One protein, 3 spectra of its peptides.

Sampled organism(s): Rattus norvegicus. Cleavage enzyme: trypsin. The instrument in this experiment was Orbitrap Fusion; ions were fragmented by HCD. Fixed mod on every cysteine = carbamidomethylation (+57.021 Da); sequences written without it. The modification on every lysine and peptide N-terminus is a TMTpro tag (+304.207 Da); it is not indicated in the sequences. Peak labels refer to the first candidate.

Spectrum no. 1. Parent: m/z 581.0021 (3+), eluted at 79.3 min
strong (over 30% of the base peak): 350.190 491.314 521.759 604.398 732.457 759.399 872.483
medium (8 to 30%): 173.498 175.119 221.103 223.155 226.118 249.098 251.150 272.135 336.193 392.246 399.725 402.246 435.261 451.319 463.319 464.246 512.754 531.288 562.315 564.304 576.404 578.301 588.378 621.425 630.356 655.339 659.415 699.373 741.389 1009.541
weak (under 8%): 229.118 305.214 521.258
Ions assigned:
| m/z | ion |
|---|---|
| 491.31 | b(2) |
| 732.46 | b(4) |
| 604.40 | b(3) |
| 759.40 | y(6) |
| 872.48 | y(7) |
| 392.25 | b(1) |
| 630.36 | y(5) |
| 175.12 | y(1) |
| 1009.54 | y(8) |
| 435.26 | b(5)++ |
| 402.25 | y(3) |
| 463.32 | a(2) |
| 251.15 | internal HL |
| 531.29 | y(4) |
| 223.16 | internal HL-CO |
| 741.39 | y(6)-H2O |
| 576.40 | a(3) |
| 272.14 | y(2)-NH3 |
| 229.12 | internal EV |
| 305.21 | tag ion |
Assignment: SVIQHLEVELNR, firm, 99%

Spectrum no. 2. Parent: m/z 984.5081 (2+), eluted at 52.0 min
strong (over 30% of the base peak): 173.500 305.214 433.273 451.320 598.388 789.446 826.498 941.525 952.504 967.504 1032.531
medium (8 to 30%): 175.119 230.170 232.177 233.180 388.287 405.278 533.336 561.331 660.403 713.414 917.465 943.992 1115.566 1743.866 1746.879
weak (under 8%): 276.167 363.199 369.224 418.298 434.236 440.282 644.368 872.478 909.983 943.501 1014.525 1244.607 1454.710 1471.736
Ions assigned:
| m/z | ion |
|---|---|
| 952.50 | precursor-CH4SO++ |
| 1032.53 | y(9) |
| 305.21 | tag ion |
| 789.45 | y(7) |
| 433.27 | b(1) |
| 561.33 | b(2) |
| 660.40 | y(6) |
| 175.12 | y(1) |
| 533.34 | a(2) |
| 405.28 | a(1) |
| 1115.57 | b(7)-CH4SO |
| 1471.74 | y(13)-CH4SO |
| 363.20 | y(3) |
| 276.17 | y(2) |
| 434.24 | y(4) |
| 1014.53 | y(9)-H2O |
| 644.37 | b(3)-CH4SO |
| 872.48 | b(5)-CH4SO |
| 1244.61 | b(8)-CH4SO |
Assignment: QQM(+15.99)LDQDELLASTR, firm, 99%

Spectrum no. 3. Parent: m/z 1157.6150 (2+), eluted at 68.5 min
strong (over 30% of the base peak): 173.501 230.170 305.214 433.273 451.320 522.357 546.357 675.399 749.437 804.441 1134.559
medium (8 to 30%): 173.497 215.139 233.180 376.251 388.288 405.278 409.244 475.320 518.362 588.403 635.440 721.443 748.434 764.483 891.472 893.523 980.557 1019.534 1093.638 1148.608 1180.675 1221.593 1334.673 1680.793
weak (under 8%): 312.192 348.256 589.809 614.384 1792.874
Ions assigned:
| m/z | ion |
|---|---|
| 433.27 | b(1) |
| 451.32 | y(1) |
| 522.36 | y(2) |
| 1134.56 | b(7) |
| 675.40 | b(3) |
| 546.36 | b(2) |
| 804.44 | b(4) |
| 305.21 | tag ion |
| 1221.59 | b(8) |
| 635.44 | y(3) |
| 1148.61 | precursor-H2O++ |
| 980.56 | y(6) |
| 1180.68 | y(8) |
| 405.28 | a(1) |
| 764.48 | y(4) |
| 518.36 | a(2) |
| 893.52 | y(5) |
| 1019.53 | b(6) |
| 891.47 | b(5) |
| 1093.64 | y(7) |
| 1334.67 | b(9) |
| 1792.87 | b(13) |
Assignment: QLEESQDSLSEELAK, firm, 99%

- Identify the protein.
  Kinesin heavy chain isoform 5C (Kif5c, P56536).

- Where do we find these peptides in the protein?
  SVIQHLEVELNR (358-369), QQMLDQDELLASTR (446-459), QLEESQDSLSEELAK (655-669).

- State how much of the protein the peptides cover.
  Of the 955 residues in the protein, the peptides cover 41, or 4%.